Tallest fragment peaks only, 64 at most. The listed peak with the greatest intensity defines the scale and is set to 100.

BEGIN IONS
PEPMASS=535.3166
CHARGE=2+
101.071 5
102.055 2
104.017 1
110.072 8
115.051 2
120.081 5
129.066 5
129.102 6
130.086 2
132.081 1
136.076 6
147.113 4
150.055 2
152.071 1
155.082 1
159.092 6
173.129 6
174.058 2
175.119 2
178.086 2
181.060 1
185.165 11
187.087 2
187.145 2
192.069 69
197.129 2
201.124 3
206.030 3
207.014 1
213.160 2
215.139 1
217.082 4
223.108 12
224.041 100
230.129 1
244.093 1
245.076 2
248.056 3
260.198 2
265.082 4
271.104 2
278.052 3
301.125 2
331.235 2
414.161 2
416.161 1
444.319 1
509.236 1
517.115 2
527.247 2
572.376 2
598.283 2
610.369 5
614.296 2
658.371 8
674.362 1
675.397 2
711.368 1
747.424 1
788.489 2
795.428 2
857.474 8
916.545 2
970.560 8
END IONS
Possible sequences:
1. VLN(-nh3)STGALALK [about even, 40%]
2. anything else [about even, 60%]
Measured neutral mass: 1068.619 Da
Assigned peaks: y1-H2O (129.102) | y1-NH3 (130.086) | y1 (147.113) | a2 (185.165) | b2 (213.160) | y2 (260.198) | y3 (331.235) | y4 (444.319) | y6 (572.376) | y9 (857.474) | y10 (970.560)

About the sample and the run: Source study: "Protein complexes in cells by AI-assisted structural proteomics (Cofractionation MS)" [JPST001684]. Organism: Bacillus subtilis subsp. subtilis str. 168. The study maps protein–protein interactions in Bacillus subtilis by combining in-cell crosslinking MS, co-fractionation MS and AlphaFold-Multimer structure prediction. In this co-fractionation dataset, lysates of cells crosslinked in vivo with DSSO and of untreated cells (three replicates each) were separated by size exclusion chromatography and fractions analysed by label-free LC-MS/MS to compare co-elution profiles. Recorded for this sample: strain: 168. Digestion: trypsin. The instrument in this experiment was Q Exactive.